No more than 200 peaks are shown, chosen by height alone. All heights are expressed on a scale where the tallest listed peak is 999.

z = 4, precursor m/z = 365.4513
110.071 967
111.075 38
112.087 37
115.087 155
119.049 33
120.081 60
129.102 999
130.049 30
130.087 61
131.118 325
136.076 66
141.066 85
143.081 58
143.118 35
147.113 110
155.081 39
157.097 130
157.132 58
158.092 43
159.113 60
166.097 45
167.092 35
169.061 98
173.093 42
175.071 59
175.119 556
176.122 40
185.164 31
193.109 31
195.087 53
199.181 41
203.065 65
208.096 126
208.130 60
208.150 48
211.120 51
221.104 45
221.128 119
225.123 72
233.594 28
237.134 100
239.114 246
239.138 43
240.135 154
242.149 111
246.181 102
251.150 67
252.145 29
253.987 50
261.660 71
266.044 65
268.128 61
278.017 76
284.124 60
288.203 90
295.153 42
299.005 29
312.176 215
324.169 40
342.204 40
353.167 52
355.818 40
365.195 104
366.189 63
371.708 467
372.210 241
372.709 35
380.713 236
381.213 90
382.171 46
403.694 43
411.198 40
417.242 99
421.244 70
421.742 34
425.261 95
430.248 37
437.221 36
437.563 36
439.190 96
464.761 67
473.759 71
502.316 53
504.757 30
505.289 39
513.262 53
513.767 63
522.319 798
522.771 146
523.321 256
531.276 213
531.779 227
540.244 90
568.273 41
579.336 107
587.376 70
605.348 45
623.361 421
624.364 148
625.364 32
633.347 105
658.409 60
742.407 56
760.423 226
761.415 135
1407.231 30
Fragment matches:
175.12,y1+ +R
312.18,y2+ +H
425.26,y3+ +L
261.66,y4++ +P
623.36,y5+ +T
760.42,y6+ +H
380.71,y6++
430.25,y7++ +V
473.76,y8++ +S
531.28,y9++ +D
242.15,b2+ +LQ
513.26,b5+ +GVD
158.09,y1-NH3+
295.15,y2-NH3+
505.29,y4-NH3+
605.35,y5-H2O+
742.41,y6-H2O+
371.71,y6-H2O++
421.24,y7-H2O++
464.76,y8-H2O++
225.12,b2-NH3+
129.10,int(GV-CO)
157.10,int(GV)
175.07,int(DS-CO)
203.07,int(DS)
211.12,int(HT-CO)
221.10,int(HT-H2O)
237.13,int(VH)
239.11,int(HT)
251.15,int(LH)
439.19,int(DSVH)
110.07,immonium H
112.09,immonium R-NH3
111.08,immonium H isotope
176.12,y1+ isotope
372.21,y6-H2O++ isotope
372.71,y6-H2O++ 2nd isotope
381.21,y6++ isotope
421.74,y7-H2O++ isotope
531.78,y9++ isotope
624.36,y5+ isotope
625.36,y5+ 2nd isotope
Likeliest peptide: LQGVDSVHTPLHR
Match probability: 0.99
Modified residues: none | Molecular formula: C63H103N21O19 | Theoretical neutral mass: 1457.7739 Da | Precursor mass error: +1.5 ppm | Intensity explained: 57% | Bonds covered: 10 of 12

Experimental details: enzyme=trypsin. The measurements used Q Exactive as the mass spectrometer and HCD for fragmentation.